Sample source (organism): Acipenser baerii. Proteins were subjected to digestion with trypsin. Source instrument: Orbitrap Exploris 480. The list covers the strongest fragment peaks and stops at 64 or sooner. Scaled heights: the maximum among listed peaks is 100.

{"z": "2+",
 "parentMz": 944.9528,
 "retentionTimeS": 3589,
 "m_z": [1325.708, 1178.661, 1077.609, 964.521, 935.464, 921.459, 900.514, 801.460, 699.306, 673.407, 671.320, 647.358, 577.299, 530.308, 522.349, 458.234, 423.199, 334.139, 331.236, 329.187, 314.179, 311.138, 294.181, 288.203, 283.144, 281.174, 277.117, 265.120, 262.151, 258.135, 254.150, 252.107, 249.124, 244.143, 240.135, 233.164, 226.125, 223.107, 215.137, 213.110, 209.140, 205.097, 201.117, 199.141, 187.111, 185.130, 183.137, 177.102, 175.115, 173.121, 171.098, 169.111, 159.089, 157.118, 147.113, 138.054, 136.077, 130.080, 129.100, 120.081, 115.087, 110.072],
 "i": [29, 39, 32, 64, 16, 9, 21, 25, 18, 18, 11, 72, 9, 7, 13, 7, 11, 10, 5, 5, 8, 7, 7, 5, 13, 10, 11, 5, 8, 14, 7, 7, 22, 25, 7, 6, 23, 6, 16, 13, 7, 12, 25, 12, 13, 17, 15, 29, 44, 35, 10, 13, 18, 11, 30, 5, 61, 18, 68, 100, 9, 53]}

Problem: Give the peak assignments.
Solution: y2 +LR (288.20); y6 (673.41); y7 +Q (801.46); y8 +Y (964.52); y9 +L (1077.61); y10 +T (1178.66); y11 +F (1325.71); b2 +FE (277.12); y9-H2O 2+ (530.31); a2 (249.12); immonium F (120.08); immonium Y (136.08)

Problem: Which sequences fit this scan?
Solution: FEDGDFTLYQSNAILR
Reliability: almost certain, 99%

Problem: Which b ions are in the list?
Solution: b2.